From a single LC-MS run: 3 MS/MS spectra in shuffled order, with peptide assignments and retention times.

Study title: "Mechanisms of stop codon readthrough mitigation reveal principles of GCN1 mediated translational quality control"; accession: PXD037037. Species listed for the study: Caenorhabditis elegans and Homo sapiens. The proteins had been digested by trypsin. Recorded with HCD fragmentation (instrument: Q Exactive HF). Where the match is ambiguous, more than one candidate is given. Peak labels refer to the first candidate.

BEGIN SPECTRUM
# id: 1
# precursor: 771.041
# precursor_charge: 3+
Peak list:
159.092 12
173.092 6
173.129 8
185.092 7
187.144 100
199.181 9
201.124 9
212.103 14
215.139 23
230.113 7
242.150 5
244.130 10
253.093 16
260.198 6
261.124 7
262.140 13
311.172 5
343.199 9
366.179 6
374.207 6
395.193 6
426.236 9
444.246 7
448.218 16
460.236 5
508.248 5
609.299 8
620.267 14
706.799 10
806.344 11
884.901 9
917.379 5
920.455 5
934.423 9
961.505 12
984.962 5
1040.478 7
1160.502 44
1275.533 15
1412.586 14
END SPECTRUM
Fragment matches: 159.092 (imm W); 173.092 (int(TA)); 173.129 (int(TV-CO)); 187.144 (a_2); 201.124 (int(TV)); 212.103 (int(QT-H2O)); 215.139 (b_2); 230.113 (int(QT)); 242.150 (int(LQ)); 244.130 (y_2-H2O); 253.093 (int(HD)); 262.140 (y_2); 343.199 (b_3); 366.179 (int(LHD)); 426.236 (b_4-H2O); 444.246 (b_4); 448.218 (y_3); 620.267 (y_5); 706.799 (y_11++); 806.344 (y_6); 884.901 (y_15++); 917.379 (y_7-NH3); 984.962 (y_17++); 1040.478 (y_18-NH3++); 1160.502 (y_9); 1275.533 (y_10); 1412.586 (y_11)
Best candidate: TLQTVTAALHDPEQWGDWDK (99%)
tR = 140.1 min

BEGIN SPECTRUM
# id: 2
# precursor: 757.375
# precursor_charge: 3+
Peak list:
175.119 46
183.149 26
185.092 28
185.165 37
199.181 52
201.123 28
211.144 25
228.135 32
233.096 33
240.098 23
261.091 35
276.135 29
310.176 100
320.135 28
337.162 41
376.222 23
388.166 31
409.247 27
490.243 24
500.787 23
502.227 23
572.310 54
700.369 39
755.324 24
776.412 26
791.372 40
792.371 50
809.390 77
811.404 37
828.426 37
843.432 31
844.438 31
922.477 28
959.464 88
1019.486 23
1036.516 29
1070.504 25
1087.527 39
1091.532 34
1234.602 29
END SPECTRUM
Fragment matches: 228.135 (int(NL)); 276.135 (int(FQ)); 310.176 (y_2); 320.135 (b_3-NH3); 337.162 (b_3); 388.166 (int(QMQ)); 409.247 (y_3); 490.243 (b_5-NH3); 572.310 (y_4); 700.369 (y_5); 791.372 (b_8-H2O); 792.371 (b_8-NH3); 809.390 (b_8); 811.404 (y_6-NH3); 828.426 (y_6); 922.477 (b_9); 959.464 (y_7); 1019.486 (b_10-NH3); 1036.516 (b_10); 1070.504 (y_8-NH3); 1087.527 (y_8); 1234.602 (y_9)
Best candidate: QAHLGSTNLNFQMQQYVYK (99%)
tR = 116.1 min

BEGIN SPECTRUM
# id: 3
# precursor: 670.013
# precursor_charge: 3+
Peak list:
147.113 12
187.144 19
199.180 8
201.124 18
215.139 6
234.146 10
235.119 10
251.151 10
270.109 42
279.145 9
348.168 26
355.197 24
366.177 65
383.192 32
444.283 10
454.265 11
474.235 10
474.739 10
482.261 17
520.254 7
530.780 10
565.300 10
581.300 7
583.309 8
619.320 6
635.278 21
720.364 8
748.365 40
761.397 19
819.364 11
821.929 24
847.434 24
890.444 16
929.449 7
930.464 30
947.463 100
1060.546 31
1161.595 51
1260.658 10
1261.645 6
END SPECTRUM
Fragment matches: 147.113 (y_1); 187.144 (int(TI-CO)); 201.124 (a_2); 215.139 (int(TI)); 234.146 (y_2); 235.119 (int(HP)); 251.151 (int(IH)); 270.109 (int(PGD)); 348.168 (b_3-H2O); 366.177 (b_3); 383.192 (int(PGDL)); 444.283 (y_4); 474.235 (y_8++); 474.739 (b_9++); 482.261 (int(PGDLV)); 520.254 (b_5); 530.780 (y_9++); 581.300 (y_10++); 583.309 (int(PGDLVT)); 635.278 (b_6); 720.364 (a_7); 748.365 (b_7); 761.397 (y_6); 821.929 (y_15++); 847.434 (b_8); 890.444 (y_7); 929.449 (y_8-H2O); 930.464 (b_9-H2O); 947.463 (y_8); 1060.546 (y_9); 1161.595 (y_10); 1260.658 (y_11)
Best candidate: DIHPGDLVTIGEC[Carbamidomethyl]R[Deamidated]PLSK (90%)
tR = 113.2 min